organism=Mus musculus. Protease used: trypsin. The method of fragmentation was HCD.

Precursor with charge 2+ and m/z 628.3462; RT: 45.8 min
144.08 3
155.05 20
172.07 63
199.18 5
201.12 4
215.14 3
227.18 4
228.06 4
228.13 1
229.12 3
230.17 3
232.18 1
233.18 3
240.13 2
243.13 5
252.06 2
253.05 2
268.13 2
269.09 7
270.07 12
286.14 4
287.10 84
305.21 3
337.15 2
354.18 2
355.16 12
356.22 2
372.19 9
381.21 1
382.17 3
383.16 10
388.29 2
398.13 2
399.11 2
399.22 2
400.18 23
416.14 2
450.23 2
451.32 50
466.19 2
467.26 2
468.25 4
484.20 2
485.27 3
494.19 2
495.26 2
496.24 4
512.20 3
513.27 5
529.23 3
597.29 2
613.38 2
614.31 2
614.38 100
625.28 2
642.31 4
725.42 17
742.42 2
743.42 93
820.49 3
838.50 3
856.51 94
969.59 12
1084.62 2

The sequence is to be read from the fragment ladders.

The precursor has m/z 628.3462 and charge 2+, which gives a neutral mass of 1254.678 Da.

y-ion ladder, read starting at the C-terminus, from H2O plus a proton (19.018):
y1 451.32: +432.30 = K(+304.21)
y2 614.38: +163.06 = Y
y3 743.42: +129.04 = E
y4 856.51: +113.09 = L/I
y5 969.59: +113.08 = L/I
y6 1084.62: +115.03 = D
Remainder from the last y ion to MH+: 171.07 = maybe G + N; order not shown

Take a proton (1.007) as the start and read the b series from the N-terminus:
b2 172.07: +171.06 = maybe G + N; order not shown
b3 287.10: +115.03 = D
b4 400.18: +113.08 = L/I
b5 513.27: +113.09 = L/I
b6 642.31: +129.04 = E
The gap from the last b ion to the whole peptide (MH+, less water) is 595.36, which corresponds to maybe K(+304.21) + Y; order not shown

Partial sequence: [171.06]DLLEYK(tmtpro). L stands for leucine or isoleucine, which have the same mass.

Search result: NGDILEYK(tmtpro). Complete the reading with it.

- NG: calculated 171.064, observed 171.06
Peptide mass: 1254.678 Da (calculated).

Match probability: 0.99
Annotated peaks: 144.08 (a2); 155.05 (b2-NH3); 172.07 (b2); 199.18 (internal IL-CO); 201.12 (internal DI-CO); 215.14 (internal LE-CO); 227.18 (internal IL); 229.12 (internal DI); 243.13 (internal LE); 269.09 (b3-H2O); 270.07 (b3-NH3); 286.14 (internal GDI); 287.10 (b3); 305.21 (whole tag); 356.22 (internal ILE); 372.19 (a4); 382.17 (b4-H2O); 383.16 (b4-NH3); 399.22 (internal GDIL); 400.18 (b4); 451.32 (y1); 485.27 (a5); 495.26 (b5-H2O); 496.24 (b5-NH3); 513.27 (b5); 614.31 (a6); 614.38 (y2); 625.28 (b6-NH3); 642.31 (b6); 725.42 (y3-H2O); 743.42 (y3); 838.50 (y4-H2O); 856.51 (y4); 969.59 (y5); 1084.62 (y6)